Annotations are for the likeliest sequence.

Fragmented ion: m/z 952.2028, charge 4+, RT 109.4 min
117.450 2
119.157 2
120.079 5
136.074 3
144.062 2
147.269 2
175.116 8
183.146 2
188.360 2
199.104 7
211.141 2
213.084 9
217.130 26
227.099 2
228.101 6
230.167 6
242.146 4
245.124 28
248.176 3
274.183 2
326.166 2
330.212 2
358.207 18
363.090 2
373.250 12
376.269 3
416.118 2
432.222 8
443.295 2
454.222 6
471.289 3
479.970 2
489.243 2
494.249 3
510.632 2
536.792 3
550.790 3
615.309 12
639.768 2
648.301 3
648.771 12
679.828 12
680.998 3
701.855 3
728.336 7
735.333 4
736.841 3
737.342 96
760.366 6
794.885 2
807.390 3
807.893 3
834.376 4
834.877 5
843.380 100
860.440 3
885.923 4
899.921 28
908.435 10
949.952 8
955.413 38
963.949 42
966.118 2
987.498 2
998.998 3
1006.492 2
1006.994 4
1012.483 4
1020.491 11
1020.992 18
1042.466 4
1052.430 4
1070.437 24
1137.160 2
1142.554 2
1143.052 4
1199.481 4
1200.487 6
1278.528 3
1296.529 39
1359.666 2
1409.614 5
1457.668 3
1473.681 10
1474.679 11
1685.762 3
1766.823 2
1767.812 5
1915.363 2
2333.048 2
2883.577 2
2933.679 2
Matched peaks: 120.079 = F immonium, 136.074 = Y immonium, 175.116 = y1, 183.146 = internal LP-CO, 199.104 = internal PE-CO, 211.141 = internal LP, 213.084 = internal DP, 217.130 = internal PF-CO, 227.099 = internal PE, 230.167 = tag ion, 242.146 = internal QL, 245.124 = internal PF, 274.183 = y2, 326.166 = internal PDL, 358.207 = internal LPF, 363.090 = internal SC(+57.02)D, 373.250 = y3, 432.222 = b2, 454.222 = internal PDLQ, 471.289 = internal LPFL, 489.243 = b3, 494.249 = b7++, 550.790 = b8++, 615.309 = b9++, 639.768 = y11-H2O++, 648.301 = y5, 648.771 = y11++, 679.828 = b10++, 728.336 = b11-H2O++, 735.333 = y6, 737.342 = b11++, 760.366 = b5, 834.376 = b13-H2O++, 834.877 = b13-H2O++ isotope, 843.380 = b13++, 899.921 = b14++, 955.413 = y8, 963.949 = b15++, 987.498 = b7, 1020.491 = b16++, 1020.992 = b16++ isotope, 1052.430 = y9-H2O, 1070.437 = y9, 1142.554 = b18++, 1143.052 = b18++ isotope, 1199.481 = y10, 1278.528 = y11-H2O, 1296.529 = y11, 1359.666 = b22-H2O++, 1409.614 = y12, 1473.681 = b11, 1474.679 = b11 isotope, 1685.762 = b13, 1766.823 = y15, 1767.812 = y15 isotope
Candidate: (+229.16)-SDGRDVQLEEDPDLQLPFLLPEDGYSC(+57.02)DVVR
Confidence: confident, 99%
Elemental formula: C162[13C]4H258N41[15N]O58S | Calculated mass: 3804.8355 Da | Backbone bonds with an ion: 23 of 30 | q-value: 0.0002 | Source protein: Afadin (Afdn, Q9QZQ1) | Location: 916-946

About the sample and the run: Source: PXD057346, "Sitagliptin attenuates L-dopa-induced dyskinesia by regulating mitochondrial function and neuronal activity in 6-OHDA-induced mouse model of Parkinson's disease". The material is from Mus musculus. Sample conditions: run type: fraction series; material: striatum; mixed conditions: vehicle + L-dopa and sitagliptin + L-dopa; fraction: fraction 05. Digestion protease: trypsin. Setup: Orbitrap Exploris 240, HCD.